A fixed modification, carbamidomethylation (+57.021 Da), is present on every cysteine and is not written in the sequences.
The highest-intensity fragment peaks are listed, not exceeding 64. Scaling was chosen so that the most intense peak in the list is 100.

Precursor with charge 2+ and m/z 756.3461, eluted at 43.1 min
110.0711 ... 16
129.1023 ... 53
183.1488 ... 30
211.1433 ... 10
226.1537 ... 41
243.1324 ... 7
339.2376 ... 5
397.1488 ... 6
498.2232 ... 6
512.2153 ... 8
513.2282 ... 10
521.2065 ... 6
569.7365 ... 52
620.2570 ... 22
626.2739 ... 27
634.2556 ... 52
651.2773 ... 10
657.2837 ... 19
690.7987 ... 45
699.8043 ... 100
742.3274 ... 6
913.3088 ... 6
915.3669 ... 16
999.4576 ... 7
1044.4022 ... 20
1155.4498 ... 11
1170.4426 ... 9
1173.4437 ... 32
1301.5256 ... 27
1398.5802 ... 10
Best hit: IPKEEEESGHDEL [confident, 99%]
Chemical formula: C63H98N16O27; Error: -0.7 ppm; Explained intensity: 67%; Cleavages seen: 9 of 12; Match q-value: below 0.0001; Protein match: Calreticulin (Q9STD3); Protein positions: 408-420; Organism: Chlamydomonas reinhardtii; Measured neutral mass: 1510.678 Da; Order taken from the database: S8-G9, H10-D11
Fragment matches: 110.0711 -> immonium H; 183.1488 -> a2+; 211.1433 -> b2+; 226.1537 -> int. PK; 243.1324 -> y2-H2O+; 339.2376 -> b3+; 513.2282 -> y4+; 626.2739 -> b11++; 651.2773 -> y11++; 657.2837 -> y6+; 690.7987 -> b12++; 699.8043 -> y12++; 742.3274 -> int. PKEEEE; 915.3669 -> y8+; 999.4576 -> b9+; 1044.4022 -> y9+; 1155.4498 -> y10-H2O+; 1173.4437 -> y10+; 1301.5256 -> y11+; 1398.5802 -> y12+

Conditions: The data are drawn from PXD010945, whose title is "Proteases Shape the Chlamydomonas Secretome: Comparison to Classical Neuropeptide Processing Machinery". The sample under study is from Chlamydomonas reinhardtii. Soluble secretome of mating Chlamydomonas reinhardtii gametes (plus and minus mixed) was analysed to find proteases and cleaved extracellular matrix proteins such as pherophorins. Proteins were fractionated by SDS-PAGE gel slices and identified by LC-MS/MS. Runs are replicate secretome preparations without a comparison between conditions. Recorded for this sample: material: soluble secretome of mating gametes; extract: SDS-PAGE gel slice, tryptic digest. Proteins were digested with trypsin. Analysis was carried out on Orbitrap Fusion.